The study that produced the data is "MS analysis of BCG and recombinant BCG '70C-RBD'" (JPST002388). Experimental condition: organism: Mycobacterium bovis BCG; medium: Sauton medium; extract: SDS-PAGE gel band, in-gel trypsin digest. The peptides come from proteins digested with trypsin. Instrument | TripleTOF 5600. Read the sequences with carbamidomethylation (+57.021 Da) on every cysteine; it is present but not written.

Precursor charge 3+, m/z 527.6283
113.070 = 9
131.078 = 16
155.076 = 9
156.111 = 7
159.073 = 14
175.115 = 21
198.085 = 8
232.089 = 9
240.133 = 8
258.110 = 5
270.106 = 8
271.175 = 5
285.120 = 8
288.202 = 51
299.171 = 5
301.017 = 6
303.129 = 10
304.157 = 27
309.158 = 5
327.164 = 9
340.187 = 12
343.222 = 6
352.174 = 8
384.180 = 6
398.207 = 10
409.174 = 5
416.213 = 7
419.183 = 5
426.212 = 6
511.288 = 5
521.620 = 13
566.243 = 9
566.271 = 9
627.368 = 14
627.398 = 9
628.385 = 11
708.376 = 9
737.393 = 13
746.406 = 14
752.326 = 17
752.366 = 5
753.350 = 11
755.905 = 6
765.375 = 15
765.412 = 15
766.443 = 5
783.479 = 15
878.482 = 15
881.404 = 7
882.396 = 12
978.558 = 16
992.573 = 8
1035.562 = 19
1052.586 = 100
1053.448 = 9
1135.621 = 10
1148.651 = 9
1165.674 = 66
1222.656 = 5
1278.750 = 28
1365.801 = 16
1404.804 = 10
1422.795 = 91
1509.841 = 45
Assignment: ASGSLLGPDRPIELR
How sure: secure, 99%
Other candidates: none found
Modifications: none
Elemental formula: C68H117N21O22
Cleavages seen: 8 of 14
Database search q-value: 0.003
Order not fixed by the main ion series: G7-D9, R10-E13, L14-R15
Ion assignments:
1052.586 → y9
1422.795 → y13
1165.674 → y10
288.202 → y2
1509.841 → y14
1278.750 → y11
1035.562 → y9-NH3
1365.801 → y12
783.479 → y6
746.406 → y14-H2O++
521.620 → prec-H2O+++
340.187 → internal-PIE
303.129 → b4
398.207 → b5-H2O
1404.804 → y13-H2O
1148.651 → y10-NH3
270.106 → internal-GPD
285.120 → b4-H2O
198.085 → b3-H2O
416.213 → b5
426.212 → internal-GPDR
511.288 → b6-H2O
766.443 → y6-NH3
271.175 → y2-NH3